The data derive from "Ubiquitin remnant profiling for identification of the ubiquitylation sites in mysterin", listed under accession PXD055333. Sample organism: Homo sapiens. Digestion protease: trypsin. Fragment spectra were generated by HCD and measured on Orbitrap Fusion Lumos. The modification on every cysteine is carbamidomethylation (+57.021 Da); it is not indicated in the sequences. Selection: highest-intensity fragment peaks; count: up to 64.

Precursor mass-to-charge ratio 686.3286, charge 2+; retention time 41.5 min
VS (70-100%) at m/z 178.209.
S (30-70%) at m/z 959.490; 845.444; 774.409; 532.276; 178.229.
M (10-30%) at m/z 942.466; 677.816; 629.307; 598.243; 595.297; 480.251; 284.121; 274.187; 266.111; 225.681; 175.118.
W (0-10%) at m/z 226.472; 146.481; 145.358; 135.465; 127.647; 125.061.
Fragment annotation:
175.12	y1
266.11	b3-H2O
274.19	y2
284.12	b3
480.25	y7++
532.28	y4
595.30	y9++
598.24	b6
677.82	parent-NH3++
774.41	y5
845.44	y6
942.47	y7-NH3
959.49	y7
Sequence: [Gln->pyro-Glu]-QATENAK[GG]EEVR, near certain
Share of listed intensity explained: 57%; Backbone bonds with an ion: 8 of 10; Source protein: Elongation factor 1-gamma (EEF1G, P26641); Position in protein: 126-136; Measured neutral mass: 1370.643 Da; Order not fixed by the main ion series: Q1-A2